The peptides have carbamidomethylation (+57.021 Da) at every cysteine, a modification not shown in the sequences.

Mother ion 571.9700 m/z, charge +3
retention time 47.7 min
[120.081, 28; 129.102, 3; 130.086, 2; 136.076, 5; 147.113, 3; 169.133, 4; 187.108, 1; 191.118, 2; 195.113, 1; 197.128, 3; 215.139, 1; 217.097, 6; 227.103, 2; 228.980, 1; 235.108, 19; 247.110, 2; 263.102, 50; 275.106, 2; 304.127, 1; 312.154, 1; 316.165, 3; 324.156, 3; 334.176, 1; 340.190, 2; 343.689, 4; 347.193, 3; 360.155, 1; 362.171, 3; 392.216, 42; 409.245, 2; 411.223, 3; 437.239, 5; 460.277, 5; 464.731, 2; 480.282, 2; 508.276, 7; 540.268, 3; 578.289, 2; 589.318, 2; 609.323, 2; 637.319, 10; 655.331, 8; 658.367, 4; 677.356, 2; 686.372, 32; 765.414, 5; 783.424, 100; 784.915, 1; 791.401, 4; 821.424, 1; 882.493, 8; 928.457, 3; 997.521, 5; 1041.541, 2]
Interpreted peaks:
- y5, 578.29
- y6 +V, 677.36
- y7 +N, 791.40
- y8 +H, 928.46
- y8 2+, 464.73
- y9 +L, 1041.54
- b2 +ME(me), 275.11
- y14-NH3 2+, 783.42
- a2, 247.11
Best match: ME(me)ISVVLHNVTSSQR
ID confidence: very weak, 35%
Close rivals: none in contention

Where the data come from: Experimental condition: organism: Metallosphaera javensis; material: whole cells; treatment: none (host monoculture). Proteins were subjected to digestion with trypsin. Run on Orbitrap Exploris 480, fragmented with HCD.